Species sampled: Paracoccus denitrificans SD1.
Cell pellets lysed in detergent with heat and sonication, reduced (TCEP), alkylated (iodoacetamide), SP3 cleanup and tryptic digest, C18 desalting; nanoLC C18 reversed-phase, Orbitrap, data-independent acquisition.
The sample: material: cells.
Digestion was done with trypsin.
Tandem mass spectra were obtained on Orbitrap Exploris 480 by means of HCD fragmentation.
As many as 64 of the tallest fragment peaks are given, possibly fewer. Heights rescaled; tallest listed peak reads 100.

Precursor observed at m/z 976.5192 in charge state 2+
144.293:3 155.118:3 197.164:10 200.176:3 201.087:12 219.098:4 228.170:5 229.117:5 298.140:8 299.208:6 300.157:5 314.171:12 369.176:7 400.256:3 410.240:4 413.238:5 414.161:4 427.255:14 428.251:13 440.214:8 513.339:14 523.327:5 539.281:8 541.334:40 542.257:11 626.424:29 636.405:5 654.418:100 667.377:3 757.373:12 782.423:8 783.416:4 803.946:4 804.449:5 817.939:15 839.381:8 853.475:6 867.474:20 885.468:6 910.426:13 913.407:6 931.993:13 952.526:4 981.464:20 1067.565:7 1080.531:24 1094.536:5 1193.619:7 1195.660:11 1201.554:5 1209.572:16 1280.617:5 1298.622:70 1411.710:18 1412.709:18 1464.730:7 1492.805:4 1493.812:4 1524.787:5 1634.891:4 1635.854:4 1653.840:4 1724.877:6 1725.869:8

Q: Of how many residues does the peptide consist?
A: 19 residues long.

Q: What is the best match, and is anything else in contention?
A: KVAEILPSNDKPAEAAVEA
Conf.: 0.99

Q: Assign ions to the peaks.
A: a(2) 200.176 | y(2)-H2O 201.087 | y(2) 219.098 | b(2) 228.170 | internal-VE 229.117 | internal-PAE 298.140 | b(3) 299.208 | y(3)-H2O 300.157 | internal-AEI 314.171 | internal-PAEA 369.176 | a(4) 400.256 | b(4)-H2O 410.240 | internal-VAEI 413.238 | internal-PSND 414.161 | internal-AEIL 427.255 | b(4) 428.251 | internal-PAEAA 440.214 | a(5) 513.339 | b(5)-H2O 523.327 | internal-PAEAAV 539.281 | b(5) 541.334 | internal-PSNDK 542.257 | a(6) 626.424 | b(6)-H2O 636.405 | b(6) 654.418 | y(8) 757.373 | b(15) 2+ 782.423 | b(16) 2+ 817.939 | b(17) 2+ 867.474 | y(9) 885.468 | b(18) 2+ 931.993 | b(10) 1067.565 | b(11) 1195.660 | y(12) 1201.554 | y(13)-H2O 1280.617 | y(13) 1298.622 | y(14) 1411.710 | y(14) isotope 1412.709 | b(14) 1492.805 | b(14) isotope 1493.812 | y(15) 1524.787 | b(16) 1634.891 | y(16) 1653.840 | y(17) 1724.877 | y(17) isotope 1725.869

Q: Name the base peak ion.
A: The annotation at m/z 654.418 is b(6), which stands for the first 6 residues (KVAEIL), charge 1+.